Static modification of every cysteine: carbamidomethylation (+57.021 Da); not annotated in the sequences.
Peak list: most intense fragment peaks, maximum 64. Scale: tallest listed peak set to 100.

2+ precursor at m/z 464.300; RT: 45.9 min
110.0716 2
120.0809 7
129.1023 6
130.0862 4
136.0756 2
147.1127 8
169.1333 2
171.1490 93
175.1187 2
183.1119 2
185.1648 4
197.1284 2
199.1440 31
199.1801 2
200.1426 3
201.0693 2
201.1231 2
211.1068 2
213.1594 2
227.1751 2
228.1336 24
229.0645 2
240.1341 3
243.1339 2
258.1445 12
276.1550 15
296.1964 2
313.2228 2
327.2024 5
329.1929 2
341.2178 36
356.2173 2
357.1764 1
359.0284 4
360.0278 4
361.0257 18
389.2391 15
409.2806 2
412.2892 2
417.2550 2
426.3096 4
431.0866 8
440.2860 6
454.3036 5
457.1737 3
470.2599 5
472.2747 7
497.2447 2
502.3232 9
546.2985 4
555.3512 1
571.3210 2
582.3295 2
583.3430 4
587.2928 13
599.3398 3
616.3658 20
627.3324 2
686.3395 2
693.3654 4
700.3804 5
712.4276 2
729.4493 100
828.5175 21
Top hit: VVLNLIEK (prob. 90%)
Mods: none; Chemical formula: C43H78N10O12; Matched intensity: 77%; Bond coverage: 7 of 7; Protein: Dynein axonemal intermediate chain 7 (DNAI7, Q6TDU7); Protein positions: 137-144; Residues the ladder does not order: none
Ions assigned:
147.1127,y1
276.1550,y2
389.2391,y3
502.3232,y4
616.3658,y5
729.4493,y6
828.5175,y7
199.1440,b2
129.1023,y1-18
130.0862,y1-17
258.1445,y2-18
599.3398,y5-17
712.4276,y6-17
171.1490,a2
185.1648,int VL-28
199.1801,int LI-28
213.1594,int VL
227.1751,int LI
228.1336,int LN
243.1339,int IE
327.2024,int VLN
341.2178,int LNL
356.2173,int LIE
440.2860,int VLNL
454.3036,int LNLI
470.2599,int NLIE

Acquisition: Organism: Homo sapiens. enzyme=trypsin. The fragments were produced by HCD.